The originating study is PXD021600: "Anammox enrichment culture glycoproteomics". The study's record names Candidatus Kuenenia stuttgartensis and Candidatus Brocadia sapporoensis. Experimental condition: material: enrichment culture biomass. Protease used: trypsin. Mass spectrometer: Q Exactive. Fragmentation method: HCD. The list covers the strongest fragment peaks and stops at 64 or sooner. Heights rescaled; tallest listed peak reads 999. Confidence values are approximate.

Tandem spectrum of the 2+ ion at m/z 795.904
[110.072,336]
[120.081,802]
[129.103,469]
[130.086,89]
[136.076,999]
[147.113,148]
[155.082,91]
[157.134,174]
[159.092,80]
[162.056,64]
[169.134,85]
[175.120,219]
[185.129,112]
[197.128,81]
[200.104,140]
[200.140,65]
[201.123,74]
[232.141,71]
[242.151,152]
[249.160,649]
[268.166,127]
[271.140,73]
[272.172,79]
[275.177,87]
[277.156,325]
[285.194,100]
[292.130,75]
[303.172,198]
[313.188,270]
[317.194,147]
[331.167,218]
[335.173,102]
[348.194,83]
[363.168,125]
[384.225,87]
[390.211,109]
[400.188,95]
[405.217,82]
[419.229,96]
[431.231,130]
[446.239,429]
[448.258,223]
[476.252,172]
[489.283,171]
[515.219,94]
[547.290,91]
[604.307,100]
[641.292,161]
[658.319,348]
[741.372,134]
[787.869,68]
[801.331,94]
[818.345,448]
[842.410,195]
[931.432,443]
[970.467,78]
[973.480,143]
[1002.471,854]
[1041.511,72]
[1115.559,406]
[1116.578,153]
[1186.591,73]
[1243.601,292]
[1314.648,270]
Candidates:
1. YLAGAIAIC(cam)PDE(me)AGR, probability 80%
2. something unlisted, probability 20%
Assigned peaks:
immonium Y: 136.076
internal LA-CO: 157.134
y1: 175.120
internal LA: 185.129
internal AGA: 200.104
y2: 232.141
internal LAG: 242.151
a2: 249.160
b2: 277.156
internal LAGA: 313.188
b3: 348.194
b4: 405.217
y4: 446.239
a5: 448.258
b5: 476.252
y6-NH3: 641.292
y6: 658.319
y7-NH3: 801.331
y7: 818.345
y8: 931.432
y9: 1002.471
y10: 1115.559
y11: 1186.591
y12: 1243.601
y13: 1314.648